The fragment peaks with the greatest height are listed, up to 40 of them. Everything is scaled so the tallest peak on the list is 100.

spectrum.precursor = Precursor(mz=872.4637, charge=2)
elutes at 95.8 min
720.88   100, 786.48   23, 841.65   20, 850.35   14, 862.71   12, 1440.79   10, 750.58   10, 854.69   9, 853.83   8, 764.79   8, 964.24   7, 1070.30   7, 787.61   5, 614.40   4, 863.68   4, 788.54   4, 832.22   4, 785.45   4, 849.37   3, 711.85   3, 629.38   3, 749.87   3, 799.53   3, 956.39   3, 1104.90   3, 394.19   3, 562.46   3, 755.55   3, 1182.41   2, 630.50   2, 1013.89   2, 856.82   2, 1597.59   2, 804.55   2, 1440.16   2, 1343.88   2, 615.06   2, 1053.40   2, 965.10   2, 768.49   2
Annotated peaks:
- 562.46: y5
- 804.55: y7 +LE
- 1343.88: y12
- 1440.79: y13 +P
- 720.88: y13^2
- 1053.40: b10
- 1182.41: b11 +E
- 786.48: y7-H2O or y14^2
Candidate peptides:
* TAMPPTEVLLESIQSK [90%]
Modified residues: none
Formula: C76H130N18O26S
Mass error: +0.2 ppm
Share of listed intensity explained: 47%
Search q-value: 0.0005
Observed mass: 1742.913 Da

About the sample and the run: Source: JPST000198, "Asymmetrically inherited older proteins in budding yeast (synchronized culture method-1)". The sample under study is from Saccharomyces cerevisiae. Experimental condition: material: daughter cells; treatment: alpha-factor synchronization; time: one cell cycle after G1 release; fraction: fraction 5. The protein sample was treated with trypsin for digestion. Mass spectrometer used: LTQ Orbitrap. Fragment masses are of low resolution, good to about 0.5 m/z.